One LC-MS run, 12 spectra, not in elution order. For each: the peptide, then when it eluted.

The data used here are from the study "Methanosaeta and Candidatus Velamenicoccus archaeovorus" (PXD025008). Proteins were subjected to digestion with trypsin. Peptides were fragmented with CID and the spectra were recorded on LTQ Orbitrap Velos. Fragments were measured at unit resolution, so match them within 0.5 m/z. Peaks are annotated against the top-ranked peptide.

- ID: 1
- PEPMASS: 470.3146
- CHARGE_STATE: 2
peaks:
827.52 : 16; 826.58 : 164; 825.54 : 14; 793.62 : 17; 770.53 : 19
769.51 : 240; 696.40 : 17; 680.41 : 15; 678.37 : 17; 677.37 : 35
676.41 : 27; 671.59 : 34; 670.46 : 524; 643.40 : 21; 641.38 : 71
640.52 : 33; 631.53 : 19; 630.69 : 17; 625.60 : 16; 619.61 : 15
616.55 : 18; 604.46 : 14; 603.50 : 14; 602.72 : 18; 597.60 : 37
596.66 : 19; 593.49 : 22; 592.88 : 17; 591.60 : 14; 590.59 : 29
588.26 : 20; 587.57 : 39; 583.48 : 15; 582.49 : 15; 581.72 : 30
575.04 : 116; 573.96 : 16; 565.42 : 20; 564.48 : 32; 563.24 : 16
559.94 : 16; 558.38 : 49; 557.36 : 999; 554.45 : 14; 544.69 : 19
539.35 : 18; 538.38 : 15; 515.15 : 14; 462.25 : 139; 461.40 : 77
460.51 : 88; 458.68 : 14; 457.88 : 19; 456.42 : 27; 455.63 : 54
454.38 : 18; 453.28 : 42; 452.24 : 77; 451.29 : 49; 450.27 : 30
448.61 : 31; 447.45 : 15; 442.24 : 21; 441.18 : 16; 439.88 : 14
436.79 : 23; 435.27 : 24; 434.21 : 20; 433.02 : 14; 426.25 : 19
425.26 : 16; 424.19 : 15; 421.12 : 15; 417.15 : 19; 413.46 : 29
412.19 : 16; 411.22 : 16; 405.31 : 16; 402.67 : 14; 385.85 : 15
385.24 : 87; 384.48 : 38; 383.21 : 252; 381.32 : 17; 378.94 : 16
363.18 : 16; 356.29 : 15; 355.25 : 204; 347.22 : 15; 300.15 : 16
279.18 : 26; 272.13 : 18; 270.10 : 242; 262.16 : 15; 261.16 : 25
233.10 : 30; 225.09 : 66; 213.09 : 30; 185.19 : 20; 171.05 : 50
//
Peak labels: b2 = 171.05 | b3 = 270.10 | y5++ = 279.18 | a4 = 355.25 | b4 = 383.21 | y7++ = 385.24 | y4-H2O = 442.24 | y5 = 557.36 | y5 isotope = 558.38 | b6 = 593.49 | y6 = 670.46 | y6 isotope = 671.59 | b7-H2O = 676.41 | y7 = 769.51 | y7 isotope = 770.53 | y8 = 826.58 | y8 isotope = 827.52
Best hit: LGVIPITVK (99%)
Elution time: 45.8 minutes

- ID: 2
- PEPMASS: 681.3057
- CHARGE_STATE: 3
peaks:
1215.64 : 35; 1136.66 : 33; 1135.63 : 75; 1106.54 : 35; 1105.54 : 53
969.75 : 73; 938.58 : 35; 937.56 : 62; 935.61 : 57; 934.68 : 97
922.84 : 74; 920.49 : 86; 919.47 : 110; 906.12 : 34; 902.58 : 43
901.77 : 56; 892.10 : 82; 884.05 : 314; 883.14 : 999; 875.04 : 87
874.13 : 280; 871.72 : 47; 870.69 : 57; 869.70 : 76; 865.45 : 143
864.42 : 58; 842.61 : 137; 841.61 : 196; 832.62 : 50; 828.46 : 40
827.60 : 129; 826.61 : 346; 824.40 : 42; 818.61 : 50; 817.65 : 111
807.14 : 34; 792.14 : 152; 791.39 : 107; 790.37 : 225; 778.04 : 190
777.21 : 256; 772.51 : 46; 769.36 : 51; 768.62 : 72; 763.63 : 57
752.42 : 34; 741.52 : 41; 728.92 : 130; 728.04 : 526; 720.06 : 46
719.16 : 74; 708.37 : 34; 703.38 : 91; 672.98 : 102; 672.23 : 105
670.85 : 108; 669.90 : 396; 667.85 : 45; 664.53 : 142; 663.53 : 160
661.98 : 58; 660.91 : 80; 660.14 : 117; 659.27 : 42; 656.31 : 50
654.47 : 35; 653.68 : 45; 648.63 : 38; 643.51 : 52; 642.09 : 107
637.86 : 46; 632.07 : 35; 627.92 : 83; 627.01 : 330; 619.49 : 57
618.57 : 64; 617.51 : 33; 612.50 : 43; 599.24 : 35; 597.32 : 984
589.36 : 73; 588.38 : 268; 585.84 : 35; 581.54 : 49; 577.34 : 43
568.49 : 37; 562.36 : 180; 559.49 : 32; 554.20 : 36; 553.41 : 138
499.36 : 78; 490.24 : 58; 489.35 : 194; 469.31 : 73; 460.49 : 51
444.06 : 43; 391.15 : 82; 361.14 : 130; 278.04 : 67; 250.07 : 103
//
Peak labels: a2 = 250.07 | b2 = 278.04 | y3 = 361.14 | b3 = 391.15 | y8++ = 469.31 | y4 = 489.35 | b8++ or y9-H2O++ = 553.41 | y9++ = 562.36 | y5 = 588.38 | y5 isotope = 589.36 | b9++ or y10++ = 627.01 | b10++ = 669.90 | y6 = 703.38 | y11++ = 708.37 | b11++ = 728.04 | y12++ or b12++ = 777.21 | y7 or b6 = 790.37 | y13++ = 826.61 | b13++ = 841.61 | y14-H2O++ = 874.13 | y14++ = 883.14 | b7 = 919.47 | b15++ = 934.68 | b8 = 1105.54 | b8 isotope = 1106.54
Best hit: NYIVHYEWM[Oxidation]SDVQGER (99%)
Elution time: 45.1 minutes

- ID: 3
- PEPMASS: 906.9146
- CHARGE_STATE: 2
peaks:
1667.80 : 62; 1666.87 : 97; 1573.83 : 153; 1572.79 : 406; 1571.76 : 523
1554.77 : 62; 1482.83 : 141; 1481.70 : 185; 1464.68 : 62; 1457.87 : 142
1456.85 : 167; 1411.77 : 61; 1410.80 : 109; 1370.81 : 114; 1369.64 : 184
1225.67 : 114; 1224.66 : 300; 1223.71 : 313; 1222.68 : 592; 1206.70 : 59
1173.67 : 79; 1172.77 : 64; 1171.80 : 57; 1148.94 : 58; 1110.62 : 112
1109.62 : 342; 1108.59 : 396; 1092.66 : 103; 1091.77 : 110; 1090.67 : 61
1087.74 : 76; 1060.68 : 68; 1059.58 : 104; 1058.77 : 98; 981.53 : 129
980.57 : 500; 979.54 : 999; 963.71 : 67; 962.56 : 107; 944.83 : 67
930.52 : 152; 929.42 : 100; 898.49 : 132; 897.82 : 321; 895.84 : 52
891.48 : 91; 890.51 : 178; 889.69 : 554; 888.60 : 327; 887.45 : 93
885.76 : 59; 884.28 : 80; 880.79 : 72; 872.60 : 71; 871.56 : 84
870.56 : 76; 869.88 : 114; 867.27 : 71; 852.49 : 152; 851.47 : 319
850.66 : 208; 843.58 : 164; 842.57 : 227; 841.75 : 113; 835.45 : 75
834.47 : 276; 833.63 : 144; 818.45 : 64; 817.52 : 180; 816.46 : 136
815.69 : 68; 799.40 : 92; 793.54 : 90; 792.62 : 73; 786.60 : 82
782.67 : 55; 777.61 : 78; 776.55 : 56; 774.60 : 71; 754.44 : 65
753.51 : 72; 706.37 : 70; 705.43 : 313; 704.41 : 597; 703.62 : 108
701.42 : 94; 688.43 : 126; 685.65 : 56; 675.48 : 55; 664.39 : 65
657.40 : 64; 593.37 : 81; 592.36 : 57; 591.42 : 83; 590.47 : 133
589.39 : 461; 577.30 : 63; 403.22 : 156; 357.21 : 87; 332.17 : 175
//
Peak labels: y3 = 332.17 | b3 = 357.21 | y4 = 403.22 | y5 = 589.39 | y5 isotope = 590.47 | b6-NH3 = 688.43 | y6 = 704.41 | y14++ = 786.60 | b7-H2O = 816.46 | b7-NH3 = 817.52 | b7-NH3 isotope = 818.45 | b7 = 834.47 | b7 isotope = 835.45 | y15++ = 850.66 | y7 = 851.47 | y7 isotope = 852.49 | b8-H2O = 887.45 | p-H2O++ = 897.82 | b9 or y9-NH3 = 962.56 | y9 = 979.54 | y9 isotope = 980.57 | y10-H2O = 1090.67 | y10 = 1108.59 | b11-H2O = 1206.70 | y11 = 1222.68 | y11 isotope = 1223.71 | y12 = 1369.64 | y12 isotope = 1370.81 | b12 = 1410.80 | b12 isotope = 1411.77 | y13 = 1456.85 | y13 isotope = 1457.87 | b13-NH3 = 1464.68 | b13 = 1481.70 | b13 isotope = 1482.83 | y14-NH3 = 1554.77 | y14 = 1571.76 | y14 isotope = 1572.79 | b15 = 1666.87 | b15 isotope = 1667.80
Best hit: IQDSFNEAGFDWAGQK (99%)
Elution time: 56.1 minutes

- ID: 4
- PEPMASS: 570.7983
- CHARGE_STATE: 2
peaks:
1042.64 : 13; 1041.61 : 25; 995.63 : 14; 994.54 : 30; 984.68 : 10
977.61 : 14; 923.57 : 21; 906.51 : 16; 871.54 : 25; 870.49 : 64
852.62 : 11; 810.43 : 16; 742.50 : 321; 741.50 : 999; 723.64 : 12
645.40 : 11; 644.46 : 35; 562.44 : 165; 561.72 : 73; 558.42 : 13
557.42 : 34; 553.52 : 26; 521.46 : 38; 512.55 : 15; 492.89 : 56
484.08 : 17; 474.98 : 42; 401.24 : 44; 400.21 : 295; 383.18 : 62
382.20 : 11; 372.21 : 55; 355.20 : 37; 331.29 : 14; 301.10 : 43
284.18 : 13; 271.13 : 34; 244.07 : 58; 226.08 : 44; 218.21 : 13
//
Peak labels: y2 = 218.21 | b3 = 271.13 | y3 = 331.29 | a4 = 372.21 | b4-H2O = 382.20 | b4-NH3 = 383.18 | b4 = 400.21 | b4 isotope = 401.24 | y9++ = 492.89 | y10++ = 521.46 | y5 = 557.42 | y5 isotope = 558.42 | y6 = 644.46 | y6 isotope = 645.40 | y7 = 741.50 | y7 isotope = 742.50 | b8 = 810.43 | y8 = 870.49 | y8 isotope = 871.54 | b9 = 923.57 | b10 = 994.54 | b10 isotope = 995.63 | y10 = 1041.61 | y10 isotope = 1042.64
Best hit: VGNEPSPELAK (99%)
Elution time: 21.2 minutes

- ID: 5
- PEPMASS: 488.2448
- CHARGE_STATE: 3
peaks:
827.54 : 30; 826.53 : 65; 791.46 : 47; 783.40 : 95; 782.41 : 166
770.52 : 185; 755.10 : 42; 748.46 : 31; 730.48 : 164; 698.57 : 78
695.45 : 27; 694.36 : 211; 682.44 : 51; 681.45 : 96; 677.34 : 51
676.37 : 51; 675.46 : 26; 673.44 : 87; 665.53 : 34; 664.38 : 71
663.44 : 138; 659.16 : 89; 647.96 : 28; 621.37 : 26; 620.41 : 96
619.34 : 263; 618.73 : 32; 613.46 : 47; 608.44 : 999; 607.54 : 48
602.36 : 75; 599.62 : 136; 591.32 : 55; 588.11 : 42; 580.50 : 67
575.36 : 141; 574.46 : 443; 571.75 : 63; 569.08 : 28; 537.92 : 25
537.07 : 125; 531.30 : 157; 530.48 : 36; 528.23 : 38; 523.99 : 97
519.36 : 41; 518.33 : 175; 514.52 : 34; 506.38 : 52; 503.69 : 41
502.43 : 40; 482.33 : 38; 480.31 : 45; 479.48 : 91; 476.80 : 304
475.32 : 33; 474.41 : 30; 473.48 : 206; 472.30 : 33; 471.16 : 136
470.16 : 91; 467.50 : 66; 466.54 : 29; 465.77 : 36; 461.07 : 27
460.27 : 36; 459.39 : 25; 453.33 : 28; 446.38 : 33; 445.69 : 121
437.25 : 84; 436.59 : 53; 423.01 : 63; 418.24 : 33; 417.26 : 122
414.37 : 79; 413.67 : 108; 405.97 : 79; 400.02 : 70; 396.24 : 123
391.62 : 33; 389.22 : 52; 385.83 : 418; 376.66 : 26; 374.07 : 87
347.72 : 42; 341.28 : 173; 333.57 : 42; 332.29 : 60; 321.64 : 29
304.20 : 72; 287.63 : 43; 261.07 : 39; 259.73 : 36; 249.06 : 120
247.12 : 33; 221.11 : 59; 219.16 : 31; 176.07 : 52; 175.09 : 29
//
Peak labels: y1 = 175.09 | y2 = 304.20 | y5++ = 341.28 | y3 = 417.26 | y3 isotope = 418.24 | b7++ = 473.48 | y7++ = 479.48 | b4 = 506.38 | y4 = 518.33 | y4 isotope = 519.36 | b8++ = 523.99 | y8++ = 537.07 | b5 = 619.34 | b5 isotope = 620.41 | y5 = 681.45 | y5 isotope = 682.44 | b6 = 782.41 | b6 isotope = 783.40
Best hit: KFDDIYYTIER (99%)
Elution time: 49.3 minutes

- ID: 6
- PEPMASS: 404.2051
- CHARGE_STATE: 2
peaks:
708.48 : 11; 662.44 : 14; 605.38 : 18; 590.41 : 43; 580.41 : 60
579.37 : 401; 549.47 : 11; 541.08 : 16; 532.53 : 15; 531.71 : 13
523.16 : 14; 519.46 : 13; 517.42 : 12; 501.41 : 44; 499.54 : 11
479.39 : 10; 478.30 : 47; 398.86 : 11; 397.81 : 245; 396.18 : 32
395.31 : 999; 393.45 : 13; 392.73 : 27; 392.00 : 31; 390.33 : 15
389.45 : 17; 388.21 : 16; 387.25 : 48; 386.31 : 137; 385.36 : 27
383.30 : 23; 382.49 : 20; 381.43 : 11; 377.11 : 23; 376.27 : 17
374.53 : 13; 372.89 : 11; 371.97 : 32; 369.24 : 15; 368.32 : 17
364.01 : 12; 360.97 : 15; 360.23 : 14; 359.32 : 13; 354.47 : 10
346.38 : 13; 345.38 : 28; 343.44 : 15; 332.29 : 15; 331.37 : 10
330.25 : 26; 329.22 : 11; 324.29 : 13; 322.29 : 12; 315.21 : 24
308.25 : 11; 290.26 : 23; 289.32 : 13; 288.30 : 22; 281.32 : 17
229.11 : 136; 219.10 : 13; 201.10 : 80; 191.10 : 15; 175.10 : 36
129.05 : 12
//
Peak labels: y1 = 175.10 | a2 = 201.10 | b2 = 229.11 | y5++ = 290.26 | b3 = 330.25 | b4 = 387.25 | b4 isotope = 388.21 | p-H2O++ = 395.31 | y4 = 478.30 | y4 isotope = 479.39 | y5 = 579.37 | y5 isotope = 580.41
Best hit: VETGVM[Oxidation]R (98%)
Elution time: 10.1 minutes

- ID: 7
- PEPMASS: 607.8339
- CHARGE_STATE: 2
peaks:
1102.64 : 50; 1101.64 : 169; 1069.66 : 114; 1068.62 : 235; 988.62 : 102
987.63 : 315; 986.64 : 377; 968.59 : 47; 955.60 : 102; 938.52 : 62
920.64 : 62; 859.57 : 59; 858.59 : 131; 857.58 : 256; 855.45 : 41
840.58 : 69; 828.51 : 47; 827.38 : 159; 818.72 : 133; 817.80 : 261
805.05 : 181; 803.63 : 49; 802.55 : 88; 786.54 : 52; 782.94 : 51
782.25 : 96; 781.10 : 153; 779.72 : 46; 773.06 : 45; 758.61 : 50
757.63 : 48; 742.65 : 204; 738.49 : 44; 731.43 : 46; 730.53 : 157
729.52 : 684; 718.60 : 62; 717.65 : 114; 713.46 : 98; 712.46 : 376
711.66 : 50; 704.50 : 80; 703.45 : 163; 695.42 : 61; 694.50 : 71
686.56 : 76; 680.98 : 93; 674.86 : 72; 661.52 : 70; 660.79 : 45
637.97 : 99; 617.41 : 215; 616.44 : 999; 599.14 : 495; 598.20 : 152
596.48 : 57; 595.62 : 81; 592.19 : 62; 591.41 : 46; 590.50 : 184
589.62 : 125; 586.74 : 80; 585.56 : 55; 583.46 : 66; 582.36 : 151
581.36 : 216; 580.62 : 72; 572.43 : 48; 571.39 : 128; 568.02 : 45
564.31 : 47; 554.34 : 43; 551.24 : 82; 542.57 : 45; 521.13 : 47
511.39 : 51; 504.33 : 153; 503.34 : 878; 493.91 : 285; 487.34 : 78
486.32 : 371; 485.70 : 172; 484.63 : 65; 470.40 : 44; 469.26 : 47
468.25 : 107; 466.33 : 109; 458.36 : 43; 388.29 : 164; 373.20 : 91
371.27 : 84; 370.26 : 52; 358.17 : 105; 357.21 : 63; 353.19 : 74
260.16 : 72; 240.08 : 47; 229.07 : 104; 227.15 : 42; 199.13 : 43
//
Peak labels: b2 = 229.07 | b3 = 358.17 | y3-H2O = 370.26 | y3-NH3 = 371.27 | y3 = 388.29 | a4 = 458.36 | b4-H2O = 468.25 | b4 = 486.32 | b4 isotope = 487.34 | y8++ = 493.91 | y4 = 503.34 | y4 isotope = 504.33 | a5 = 571.39 | b5-H2O = 581.36 | p-H2O++ = 599.14 | y5 = 616.44 | y5 isotope = 617.41 | b6-H2O = 694.50 | b6 = 712.46 | b6 isotope = 713.46 | y6 = 729.52 | y6 isotope = 730.53 | b7 = 827.38 | b7 isotope = 828.51 | y7-NH3 = 840.58 | y7 = 857.58 | y7 isotope = 858.59 | b8-NH3 = 938.52 | b8 = 955.60 | y8-H2O = 968.59 | y8 = 986.64 | b9 = 1068.62 | b9 isotope = 1069.66 | y9 = 1101.64 | y9 isotope = 1102.64
Best hit: IDEQIIDQLK (99%)
Elution time: 49.6 minutes

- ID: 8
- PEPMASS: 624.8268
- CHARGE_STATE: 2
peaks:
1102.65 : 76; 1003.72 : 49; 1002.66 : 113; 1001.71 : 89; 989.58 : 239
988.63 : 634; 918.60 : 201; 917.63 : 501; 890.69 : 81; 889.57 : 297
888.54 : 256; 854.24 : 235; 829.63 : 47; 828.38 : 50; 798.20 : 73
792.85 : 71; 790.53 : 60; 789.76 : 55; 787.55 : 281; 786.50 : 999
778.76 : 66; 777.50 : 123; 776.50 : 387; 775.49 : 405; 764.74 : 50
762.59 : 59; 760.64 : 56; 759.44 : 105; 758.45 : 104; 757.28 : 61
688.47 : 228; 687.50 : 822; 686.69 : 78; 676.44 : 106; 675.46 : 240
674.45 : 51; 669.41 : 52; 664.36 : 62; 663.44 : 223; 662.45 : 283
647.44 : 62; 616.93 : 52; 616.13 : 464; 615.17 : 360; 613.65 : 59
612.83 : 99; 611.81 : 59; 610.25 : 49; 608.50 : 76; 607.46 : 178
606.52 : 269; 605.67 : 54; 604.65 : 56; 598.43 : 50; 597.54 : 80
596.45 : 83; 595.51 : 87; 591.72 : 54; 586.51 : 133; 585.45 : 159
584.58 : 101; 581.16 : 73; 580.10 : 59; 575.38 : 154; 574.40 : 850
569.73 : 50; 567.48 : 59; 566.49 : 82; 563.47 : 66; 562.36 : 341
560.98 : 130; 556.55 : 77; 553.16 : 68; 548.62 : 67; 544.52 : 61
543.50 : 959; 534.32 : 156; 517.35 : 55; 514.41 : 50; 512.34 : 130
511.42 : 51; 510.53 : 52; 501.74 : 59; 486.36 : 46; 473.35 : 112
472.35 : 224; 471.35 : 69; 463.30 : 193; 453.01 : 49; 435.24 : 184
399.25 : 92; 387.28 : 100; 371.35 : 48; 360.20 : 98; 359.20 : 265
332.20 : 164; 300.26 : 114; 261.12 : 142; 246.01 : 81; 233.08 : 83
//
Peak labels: b2 = 261.12 | b3 = 332.20 | a4 = 435.24 | b4 = 463.30 | a5 = 534.32 | y11++ = 543.50 | b5 = 562.36 | b5 isotope = 563.47 | y6 = 574.40 | y6 isotope = 575.38 | p-H2O++ = 616.13 | a6 = 647.44 | b6 = 675.46 | b6 isotope = 676.44 | y7 = 687.50 | y7 isotope = 688.47 | y8 = 786.50 | y8 isotope = 787.55 | b8 = 829.63 | y9 = 917.63 | y9 isotope = 918.60 | y10 = 988.63 | y10 isotope = 989.58 | b11 = 1102.65
Best hit: YPAMVLPGMAAK (99%)
Elution time: 50.9 minutes

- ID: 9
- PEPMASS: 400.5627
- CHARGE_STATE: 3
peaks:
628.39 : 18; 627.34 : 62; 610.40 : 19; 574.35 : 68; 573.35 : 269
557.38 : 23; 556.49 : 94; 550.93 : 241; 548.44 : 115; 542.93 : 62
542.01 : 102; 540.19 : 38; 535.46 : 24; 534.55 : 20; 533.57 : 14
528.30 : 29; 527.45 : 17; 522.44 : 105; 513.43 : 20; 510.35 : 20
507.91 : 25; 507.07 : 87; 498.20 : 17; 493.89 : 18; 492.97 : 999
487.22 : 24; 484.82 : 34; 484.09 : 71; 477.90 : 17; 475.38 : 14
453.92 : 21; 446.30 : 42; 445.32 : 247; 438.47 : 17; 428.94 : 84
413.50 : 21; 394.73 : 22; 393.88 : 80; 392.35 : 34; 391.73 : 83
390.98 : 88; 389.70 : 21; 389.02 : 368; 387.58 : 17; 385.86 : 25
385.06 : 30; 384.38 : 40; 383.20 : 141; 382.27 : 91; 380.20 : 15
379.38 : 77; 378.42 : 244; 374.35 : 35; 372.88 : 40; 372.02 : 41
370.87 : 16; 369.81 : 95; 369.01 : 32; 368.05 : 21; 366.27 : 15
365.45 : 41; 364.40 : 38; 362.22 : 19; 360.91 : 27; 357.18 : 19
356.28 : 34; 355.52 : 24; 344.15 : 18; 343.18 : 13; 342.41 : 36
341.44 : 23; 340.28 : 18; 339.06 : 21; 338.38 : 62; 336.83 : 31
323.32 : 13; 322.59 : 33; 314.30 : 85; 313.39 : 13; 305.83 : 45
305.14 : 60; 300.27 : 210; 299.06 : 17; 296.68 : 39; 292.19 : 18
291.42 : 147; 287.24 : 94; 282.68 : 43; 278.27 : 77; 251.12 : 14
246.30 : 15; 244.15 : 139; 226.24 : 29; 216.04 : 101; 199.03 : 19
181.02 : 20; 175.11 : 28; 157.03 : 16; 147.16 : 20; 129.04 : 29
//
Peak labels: y1 = 147.16 | b2 = 216.04 | y5++ = 287.24 | b6++ = 314.30 | y3 = 374.35 | b7++ = 378.42 | y8++ = 428.94 | y4 = 445.32 | y4 isotope = 446.30 | y9++ = 492.97 | b5 = 528.30 | y5 = 573.35 | y5 isotope = 574.35 | b6 = 627.34 | b6 isotope = 628.39
Best hit: SQKPSVQAQVK (99%)
Elution time: 9.7 minutes

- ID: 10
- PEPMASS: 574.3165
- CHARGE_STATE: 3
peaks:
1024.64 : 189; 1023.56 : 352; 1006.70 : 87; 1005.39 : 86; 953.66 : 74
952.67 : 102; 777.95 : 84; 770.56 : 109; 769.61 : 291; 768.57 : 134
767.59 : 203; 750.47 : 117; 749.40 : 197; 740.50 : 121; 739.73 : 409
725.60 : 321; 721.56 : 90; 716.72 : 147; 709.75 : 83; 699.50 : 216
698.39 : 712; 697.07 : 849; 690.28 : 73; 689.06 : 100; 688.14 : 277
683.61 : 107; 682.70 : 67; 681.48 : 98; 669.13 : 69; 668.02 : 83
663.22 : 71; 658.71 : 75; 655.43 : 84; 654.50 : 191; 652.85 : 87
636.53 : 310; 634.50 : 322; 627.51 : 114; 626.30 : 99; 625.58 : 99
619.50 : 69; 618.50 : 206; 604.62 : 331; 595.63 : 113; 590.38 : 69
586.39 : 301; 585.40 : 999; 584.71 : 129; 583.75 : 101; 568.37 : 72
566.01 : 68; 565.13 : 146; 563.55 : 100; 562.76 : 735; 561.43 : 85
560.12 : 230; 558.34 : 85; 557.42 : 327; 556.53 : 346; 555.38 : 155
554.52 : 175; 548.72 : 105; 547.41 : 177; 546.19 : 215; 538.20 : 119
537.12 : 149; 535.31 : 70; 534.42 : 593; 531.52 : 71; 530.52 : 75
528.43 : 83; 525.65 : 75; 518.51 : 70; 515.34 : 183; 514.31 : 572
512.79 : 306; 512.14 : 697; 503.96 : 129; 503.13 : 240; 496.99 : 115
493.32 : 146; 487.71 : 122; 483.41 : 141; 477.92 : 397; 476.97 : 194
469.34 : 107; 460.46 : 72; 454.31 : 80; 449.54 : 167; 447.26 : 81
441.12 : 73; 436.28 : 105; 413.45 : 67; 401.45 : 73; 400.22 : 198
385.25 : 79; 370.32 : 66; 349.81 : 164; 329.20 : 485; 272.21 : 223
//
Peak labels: y2 = 272.21 | y3 = 329.20 | y8++ = 385.25 | y4 = 400.22 | b4-H2O = 436.28 | y9++ = 449.54 | b4 = 454.31 | b9++ = 476.97 | y10++ = 477.92 | b10++ = 512.14 | y5 = 514.31 | y5 isotope = 515.34 | y11++ = 534.42 | y6 = 585.40 | y6 isotope = 586.39 | b12++ = 604.62 | y13++ = 634.50 | b14++ = 697.07 | y7 = 698.39 | y7 isotope = 699.50 | b15++ = 725.60 | y15++ = 739.73 | b10 = 1023.56 | b10 isotope = 1024.64
Best hit: ENPLTVLGQAIANAGPR (99%)
Elution time: 74.9 minutes

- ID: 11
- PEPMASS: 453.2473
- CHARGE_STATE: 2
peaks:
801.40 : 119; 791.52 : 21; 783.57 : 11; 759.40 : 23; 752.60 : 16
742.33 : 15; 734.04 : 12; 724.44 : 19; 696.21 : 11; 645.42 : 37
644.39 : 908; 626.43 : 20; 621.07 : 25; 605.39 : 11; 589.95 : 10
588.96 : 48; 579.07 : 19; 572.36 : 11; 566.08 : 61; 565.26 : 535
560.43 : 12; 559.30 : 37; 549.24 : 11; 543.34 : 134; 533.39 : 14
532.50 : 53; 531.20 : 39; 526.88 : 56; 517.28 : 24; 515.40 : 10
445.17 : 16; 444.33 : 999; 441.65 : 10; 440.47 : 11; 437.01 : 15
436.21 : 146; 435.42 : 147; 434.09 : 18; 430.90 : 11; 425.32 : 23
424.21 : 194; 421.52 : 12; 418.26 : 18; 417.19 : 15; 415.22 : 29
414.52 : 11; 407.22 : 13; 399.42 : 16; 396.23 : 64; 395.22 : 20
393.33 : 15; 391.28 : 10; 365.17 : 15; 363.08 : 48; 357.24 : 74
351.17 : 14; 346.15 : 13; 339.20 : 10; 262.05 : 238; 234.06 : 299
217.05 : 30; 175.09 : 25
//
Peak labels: a2 = 234.06 | b2 = 262.05 | y3 = 357.24 | b3 = 363.08 | y6++ = 396.23 | p-H2O++ = 444.33 | b4-H2O = 531.20 | y4 = 543.34 | y5-H2O = 626.43 | y5 = 644.39 | y5 isotope = 645.42 | b6 = 759.40 | y6 = 791.52
Best hit: NFTWPLK (98%)
Elution time: 51.3 minutes

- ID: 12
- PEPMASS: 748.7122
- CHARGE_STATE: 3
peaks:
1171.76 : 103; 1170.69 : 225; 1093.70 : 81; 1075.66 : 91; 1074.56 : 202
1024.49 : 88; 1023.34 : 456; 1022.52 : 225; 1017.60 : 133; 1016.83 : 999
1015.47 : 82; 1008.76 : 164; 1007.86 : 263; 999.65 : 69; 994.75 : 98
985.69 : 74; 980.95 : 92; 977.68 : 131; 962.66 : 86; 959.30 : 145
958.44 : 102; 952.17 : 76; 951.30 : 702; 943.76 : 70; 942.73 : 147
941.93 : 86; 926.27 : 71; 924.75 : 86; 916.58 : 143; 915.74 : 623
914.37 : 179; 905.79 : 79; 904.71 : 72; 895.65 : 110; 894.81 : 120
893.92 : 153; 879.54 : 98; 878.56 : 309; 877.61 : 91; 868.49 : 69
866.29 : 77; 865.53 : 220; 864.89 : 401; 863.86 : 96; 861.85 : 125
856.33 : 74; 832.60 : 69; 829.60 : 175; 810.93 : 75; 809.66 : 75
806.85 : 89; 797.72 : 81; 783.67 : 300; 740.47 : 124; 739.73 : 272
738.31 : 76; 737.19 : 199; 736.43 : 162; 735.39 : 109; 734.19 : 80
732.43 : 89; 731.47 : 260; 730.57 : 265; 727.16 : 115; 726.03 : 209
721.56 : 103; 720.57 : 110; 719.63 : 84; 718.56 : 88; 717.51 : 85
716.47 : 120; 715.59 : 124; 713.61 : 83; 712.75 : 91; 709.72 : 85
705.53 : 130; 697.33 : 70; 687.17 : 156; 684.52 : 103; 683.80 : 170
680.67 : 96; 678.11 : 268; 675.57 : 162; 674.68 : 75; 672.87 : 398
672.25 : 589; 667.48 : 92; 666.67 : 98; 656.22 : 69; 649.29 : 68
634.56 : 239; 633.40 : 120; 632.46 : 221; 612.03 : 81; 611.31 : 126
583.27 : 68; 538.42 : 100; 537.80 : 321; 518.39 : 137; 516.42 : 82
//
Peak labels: b5 = 516.42 | y4 = 518.39 | y9++ = 537.80 | y5 = 632.46 | y5 isotope = 633.40 | b11++ or y16+++ = 634.56 | y12++ = 726.03 | y13++ = 783.67 | y14++ = 864.89 | y7 = 878.56 | y7 isotope = 879.54 | y15++ = 915.74 | y16++ = 951.30 | y8 = 977.68 | y17++ = 1016.83 | y9 = 1074.56 | y9 isotope = 1075.66 | b10 = 1170.69 | b10 isotope = 1171.76
Best hit: VLMATYDTKFPVMDNPVFR (99%)
Elution time: 66.4 minutes